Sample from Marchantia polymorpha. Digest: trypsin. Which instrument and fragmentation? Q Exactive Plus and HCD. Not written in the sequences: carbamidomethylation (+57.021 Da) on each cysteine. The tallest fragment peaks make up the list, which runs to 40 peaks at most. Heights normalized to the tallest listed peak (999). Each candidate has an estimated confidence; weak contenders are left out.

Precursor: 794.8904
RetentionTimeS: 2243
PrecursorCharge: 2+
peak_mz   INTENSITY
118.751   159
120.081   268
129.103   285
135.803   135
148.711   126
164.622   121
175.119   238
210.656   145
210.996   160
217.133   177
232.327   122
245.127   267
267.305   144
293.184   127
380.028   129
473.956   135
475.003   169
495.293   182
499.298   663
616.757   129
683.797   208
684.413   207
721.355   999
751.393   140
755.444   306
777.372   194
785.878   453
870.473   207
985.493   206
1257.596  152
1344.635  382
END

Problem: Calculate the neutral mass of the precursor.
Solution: Evaluating 2 × (m/z − 1.00728) gives 1587.766 Da.

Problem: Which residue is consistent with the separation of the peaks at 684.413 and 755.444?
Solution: The step is 71.031; alanine (A) has residue mass 71.037 and matches it.

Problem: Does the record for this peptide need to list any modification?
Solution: None.

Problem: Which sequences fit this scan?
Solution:
  FPSSNADDAGKPNIR (0.99)

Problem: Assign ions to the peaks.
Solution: y14^2 (721.355) | y4 (499.298) | precursor-H2O^2 (785.878) | y13 (1344.635) | y7 (755.444) | imm F (120.081) | b2 (245.127) | y1 (175.119) | y6 (684.413) | y8 (870.473) | y9 (985.493) | a2 (217.133) | y12 (1257.596)

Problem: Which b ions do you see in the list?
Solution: b2.

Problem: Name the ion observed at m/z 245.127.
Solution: The peak at m/z 245.127 is assigned to b2, which represents the first 2 residues (FP), charge 1+.